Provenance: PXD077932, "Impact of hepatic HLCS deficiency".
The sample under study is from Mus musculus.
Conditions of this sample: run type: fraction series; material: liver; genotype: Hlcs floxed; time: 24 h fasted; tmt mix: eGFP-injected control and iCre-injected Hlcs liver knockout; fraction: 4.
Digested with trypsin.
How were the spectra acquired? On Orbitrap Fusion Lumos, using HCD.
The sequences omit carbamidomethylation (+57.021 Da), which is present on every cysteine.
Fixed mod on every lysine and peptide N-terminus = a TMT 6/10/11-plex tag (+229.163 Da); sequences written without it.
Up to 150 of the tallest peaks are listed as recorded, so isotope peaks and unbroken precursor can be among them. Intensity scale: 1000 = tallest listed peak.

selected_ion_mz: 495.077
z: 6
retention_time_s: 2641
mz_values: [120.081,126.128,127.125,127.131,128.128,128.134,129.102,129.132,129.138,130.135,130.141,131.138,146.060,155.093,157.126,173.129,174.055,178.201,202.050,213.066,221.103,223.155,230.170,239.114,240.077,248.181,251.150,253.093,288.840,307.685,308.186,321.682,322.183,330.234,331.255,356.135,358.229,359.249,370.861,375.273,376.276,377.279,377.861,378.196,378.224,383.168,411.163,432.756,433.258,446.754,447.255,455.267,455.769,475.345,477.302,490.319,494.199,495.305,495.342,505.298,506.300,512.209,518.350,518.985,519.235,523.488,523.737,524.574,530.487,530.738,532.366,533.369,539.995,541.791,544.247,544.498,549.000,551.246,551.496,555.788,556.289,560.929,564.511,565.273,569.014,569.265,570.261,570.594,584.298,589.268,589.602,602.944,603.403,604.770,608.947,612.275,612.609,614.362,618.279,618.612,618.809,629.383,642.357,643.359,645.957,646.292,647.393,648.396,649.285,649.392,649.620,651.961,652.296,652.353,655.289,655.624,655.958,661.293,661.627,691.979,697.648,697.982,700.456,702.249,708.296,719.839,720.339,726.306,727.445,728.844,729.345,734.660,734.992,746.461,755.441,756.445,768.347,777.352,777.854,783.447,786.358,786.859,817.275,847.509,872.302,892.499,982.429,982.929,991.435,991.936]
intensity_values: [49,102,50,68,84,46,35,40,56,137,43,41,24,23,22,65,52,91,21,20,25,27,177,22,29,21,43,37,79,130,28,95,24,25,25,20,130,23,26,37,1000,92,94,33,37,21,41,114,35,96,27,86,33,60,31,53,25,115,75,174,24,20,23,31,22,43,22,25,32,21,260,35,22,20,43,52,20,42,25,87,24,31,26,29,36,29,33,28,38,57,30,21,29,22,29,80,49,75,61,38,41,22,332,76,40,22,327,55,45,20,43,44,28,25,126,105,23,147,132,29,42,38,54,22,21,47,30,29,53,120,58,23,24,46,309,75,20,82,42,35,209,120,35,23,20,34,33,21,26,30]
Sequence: QFHLHW(+31.99)GSSDDHGSEHTVDGVK
Confidence in the match: strong
Mods: dioxidation on W6
Chemical formula: C123[13C]8H191N35[15N]2O42
Monoisotopic mass: 2964.4156 Da
Explained intensity: 67%
Backbone bonds with an ion: 19 of 21
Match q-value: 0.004
Protein: Carbonic anhydrase 3 (Ca3, P16015)
Protein positions: 92-113
Taxon: Mus musculus
Measured neutral mass: 2964.418 Da
Labelled peaks: {"120.081": "immonium F", "126.128": "reporter ion", "127.125": "reporter ion", "127.131": "reporter ion", "128.128": "reporter ion", "128.134": "reporter ion", "129.132": "reporter ion", "129.138": "reporter ion", "130.135": "reporter ion", "130.141": "reporter ion", "131.138": "reporter ion", "221.103": "internal HT-H2O", "223.155": "internal HL-CO", "230.170": "tag ion", "239.114": "internal HT", "251.150": "internal HL", "253.093": "internal DH", "321.682": "b3^2", "322.183": "b3^2 13C", "330.234": "a1", "356.135": "internal HW(+31.99)", "358.229": "b1", "359.249": "y1-NH3", "370.861": "b6^3", "376.276": "y1", "377.279": "y1 13C", "378.224": "b4^2", "411.163": "internal HGSE", "446.754": "b5^2", "447.255": "b5^2 13C", "475.345": "y2", "477.302": "a2", "505.298": "b2", "506.300": "b2 13C", "524.574": "b11^3", "532.366": "y3", "533.369": "y3 13C", "555.788": "b6^2", "556.289": "b6^2 13C", "570.261": "b12^3", "570.594": "b12^3 13C", "584.298": "b7^2", "589.268": "b13^3", "589.602": "b13^3 13C", "614.362": "a3", "618.279": "b14^3", "618.612": "b14^3 13C", "618.809": "b8-H2O^2", "629.383": "y4-H2O", "642.357": "b3", "643.359": "b3 13C", "647.393": "y4", "648.396": "y4 13C", "661.293": "b15^3", "661.627": "b15^3 13C", "691.979": "y17^3", "719.839": "b10-H2O^2", "720.339": "b10-H2O^2 13C", "727.445": "a4", "728.844": "b10^2", "729.345": "b10^2 13C", "746.461": "y5", "755.441": "b4", "756.445": "b4 13C", "777.352": "b11-H2O^2", "777.854": "b11-H2O^2 13C", "786.358": "b11^2", "786.859": "b11^2 13C", "847.509": "y6", "892.499": "b5", "982.429": "b15-H2O^2", "982.929": "b15-H2O^2 13C", "991.435": "b15^2", "991.936": "b15^2 13C"}